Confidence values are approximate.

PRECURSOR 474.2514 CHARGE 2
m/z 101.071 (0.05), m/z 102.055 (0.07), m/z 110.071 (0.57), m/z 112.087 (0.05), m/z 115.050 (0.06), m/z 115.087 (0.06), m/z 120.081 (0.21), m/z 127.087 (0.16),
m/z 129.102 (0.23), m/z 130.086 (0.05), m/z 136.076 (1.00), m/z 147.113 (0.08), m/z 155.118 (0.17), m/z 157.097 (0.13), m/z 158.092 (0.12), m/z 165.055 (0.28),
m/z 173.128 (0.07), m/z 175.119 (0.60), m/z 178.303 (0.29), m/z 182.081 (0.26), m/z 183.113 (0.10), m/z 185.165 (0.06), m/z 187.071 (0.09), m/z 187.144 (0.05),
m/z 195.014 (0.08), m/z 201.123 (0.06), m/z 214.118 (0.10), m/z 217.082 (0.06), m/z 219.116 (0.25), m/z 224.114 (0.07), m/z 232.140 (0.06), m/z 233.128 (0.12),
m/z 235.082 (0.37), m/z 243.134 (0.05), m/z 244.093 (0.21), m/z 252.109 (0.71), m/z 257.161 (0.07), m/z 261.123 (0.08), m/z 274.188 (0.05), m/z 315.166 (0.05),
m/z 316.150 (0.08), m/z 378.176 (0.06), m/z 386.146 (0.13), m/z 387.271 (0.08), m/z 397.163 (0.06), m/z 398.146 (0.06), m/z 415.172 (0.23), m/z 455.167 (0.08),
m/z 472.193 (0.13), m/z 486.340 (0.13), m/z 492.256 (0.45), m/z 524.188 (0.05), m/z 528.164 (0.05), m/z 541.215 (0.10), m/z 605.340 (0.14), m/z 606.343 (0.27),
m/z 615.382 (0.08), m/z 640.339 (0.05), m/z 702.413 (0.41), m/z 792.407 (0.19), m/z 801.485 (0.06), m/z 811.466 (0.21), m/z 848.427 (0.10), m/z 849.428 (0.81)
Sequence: VGGELPYGR [99%]
Error: +1.1 ppm
Matched intensity: 30%
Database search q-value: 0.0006
Protein: Basement membrane-specific heparan sulfate proteoglycan core protein (O3P69_003490, A0AAW0UMJ9)
Stretches of unproven order: P6-Y7
What each peak is: 136.08 [Y immonium] | 175.12 [y1] | 492.26 [y4] | 129.10 [a2] | 244.09 [int GGE] | 605.34 [y5] | 157.10 [b2] | 158.09 [y1-NH3] | 214.12 [b3] | 848.43 [y8] | 102.06 [E immonium] | 232.14 [y2] | 378.18 [y3-NH3] | 112.09 [R-NH3 immonium]

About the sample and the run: The biological source of the sample is Scylla paramamosain. The digesting enzyme was trypsin. Which instrument and fragmentation? Orbitrap Fusion Lumos and HCD.